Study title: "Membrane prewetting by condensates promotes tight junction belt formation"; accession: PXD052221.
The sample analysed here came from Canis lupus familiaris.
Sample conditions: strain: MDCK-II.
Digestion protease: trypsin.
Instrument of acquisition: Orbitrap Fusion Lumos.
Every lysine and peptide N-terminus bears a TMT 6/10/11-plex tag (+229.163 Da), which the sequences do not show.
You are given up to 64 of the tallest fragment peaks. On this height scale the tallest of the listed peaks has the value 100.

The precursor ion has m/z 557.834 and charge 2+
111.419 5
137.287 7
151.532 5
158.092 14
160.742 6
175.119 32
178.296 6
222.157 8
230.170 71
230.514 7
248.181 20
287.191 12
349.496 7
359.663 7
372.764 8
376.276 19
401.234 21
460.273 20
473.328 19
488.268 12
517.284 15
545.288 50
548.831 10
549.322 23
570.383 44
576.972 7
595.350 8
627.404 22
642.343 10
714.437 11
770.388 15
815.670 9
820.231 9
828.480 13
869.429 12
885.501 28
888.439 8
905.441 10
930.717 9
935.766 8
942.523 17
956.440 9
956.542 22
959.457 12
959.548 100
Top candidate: GNSGPPK
Estimated confidence: almost certain
Elemental formula: C43[13C]8H85N11[15N]2O14
Monoisotopic mass: 1113.6548 Da
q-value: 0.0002
Protein's organism: Canis lupus
Observed mass: 1113.653 Da
Labelled peaks:
230.170: whole tag
287.191: b1
376.276: y1
401.234: b2
460.273: a3
473.328: y2
488.268: b3
545.288: b4
548.831: p-H2O²⁺
549.322: p-NH3²⁺
570.383: y3
627.404: y4
642.343: b5
714.437: y5
828.480: y6